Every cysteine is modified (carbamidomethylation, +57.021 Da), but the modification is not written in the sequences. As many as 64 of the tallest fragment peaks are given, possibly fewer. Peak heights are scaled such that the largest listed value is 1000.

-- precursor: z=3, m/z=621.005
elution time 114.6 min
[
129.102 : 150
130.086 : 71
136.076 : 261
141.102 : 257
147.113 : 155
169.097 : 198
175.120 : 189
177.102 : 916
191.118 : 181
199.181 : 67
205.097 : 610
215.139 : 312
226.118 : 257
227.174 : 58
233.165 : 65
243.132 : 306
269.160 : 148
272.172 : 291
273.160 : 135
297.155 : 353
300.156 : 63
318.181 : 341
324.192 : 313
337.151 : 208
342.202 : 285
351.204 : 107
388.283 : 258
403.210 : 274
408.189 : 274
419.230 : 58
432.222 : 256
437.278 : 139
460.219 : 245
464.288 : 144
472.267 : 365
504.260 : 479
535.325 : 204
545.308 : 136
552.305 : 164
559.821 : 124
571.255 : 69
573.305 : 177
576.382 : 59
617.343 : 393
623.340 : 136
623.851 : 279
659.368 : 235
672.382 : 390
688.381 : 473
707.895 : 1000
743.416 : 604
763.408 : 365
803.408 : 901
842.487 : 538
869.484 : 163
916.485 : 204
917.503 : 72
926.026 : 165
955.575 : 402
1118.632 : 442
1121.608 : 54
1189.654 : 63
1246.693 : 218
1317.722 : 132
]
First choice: GFIEPAGAYLVAHALGFK
Probability correct: 99%
Alternatives: nothing close
Formula: C90H133N21O22 | Cleavages seen: 14 of 17 | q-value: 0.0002 | Observed mass: 1859.993 Da | Order taken from the database: G1-F2, G7-A8, G16-F17
Marked peaks: y1 147.113, y3 351.204, y4 464.288, y5 535.325, y6 672.382, y7 743.416, y8 842.487, y9 955.575, y10 1118.632, y10++ 559.821, y12 1246.693, y12++ 623.851, y13 1317.722, y13++ 659.368, y14++ 707.895, b2 205.097, b3 318.181, y1-H2O 129.102, y1-NH3 130.086, y15-H2O++ 763.408, a2 177.102, internal PA-CO 141.102, internal PA 169.097, internal IE-CO 215.139, internal PAG 226.118, internal IE 243.132, internal PAGA 297.155, internal PAGAY 460.219, internal PAGAYL 573.305, imm(Y) 136.076

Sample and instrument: Species of origin: Methylocystis hydrogenophila. Protease used: trypsin. Recorded on Q Exactive.